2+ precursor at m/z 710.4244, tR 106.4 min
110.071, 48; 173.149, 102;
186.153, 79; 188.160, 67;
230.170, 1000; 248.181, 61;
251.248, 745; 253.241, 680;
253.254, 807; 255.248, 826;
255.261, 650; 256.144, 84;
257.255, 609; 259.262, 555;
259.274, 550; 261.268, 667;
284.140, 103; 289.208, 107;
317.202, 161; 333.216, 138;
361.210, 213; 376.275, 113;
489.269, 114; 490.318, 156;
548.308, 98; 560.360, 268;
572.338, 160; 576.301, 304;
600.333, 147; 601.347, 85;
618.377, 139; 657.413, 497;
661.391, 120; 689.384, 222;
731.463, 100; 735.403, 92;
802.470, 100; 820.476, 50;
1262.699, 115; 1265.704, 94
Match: [+229.1629]-MQSLIQGGK[+229.1629]
Probability: 0.99
Modifications: a TMT 6/10/11-plex tag on the N-terminus and a TMT 6/10/11-plex tag on K9
Molecular formula: C56[13C]8H112N14[15N]2O17S
Precursor mass error: +1.5 ppm
Bond coverage: 7 of 8
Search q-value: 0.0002
Measured neutral mass: 1418.834 Da
Order not shown by the fragments: none
Peak assignments: 230.170 (intact tag); 333.216 (a1); 361.210 (b1); 376.275 (y1); 489.269 (b2); 490.318 (y3); 548.308 (a3); 576.301 (b3); 601.347 (y4-NH3); 618.377 (y4); 661.391 (a4); 689.384 (b4); 731.463 (y5); 802.470 (b5)

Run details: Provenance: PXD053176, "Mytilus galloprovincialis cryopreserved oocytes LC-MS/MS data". The sample under study is from Mytilus galloprovincialis. Conditions of this sample: material: oocytes; multiplexed conditions: seawater control, DMSO 1.5 M, ethylene glycol 1.5 M, each cryoprotectant with flash freezing or monitored slow freezing; fraction: 7. The peptides result from digestion with trypsin. Spectrometer: LTQ Orbitrap Elite.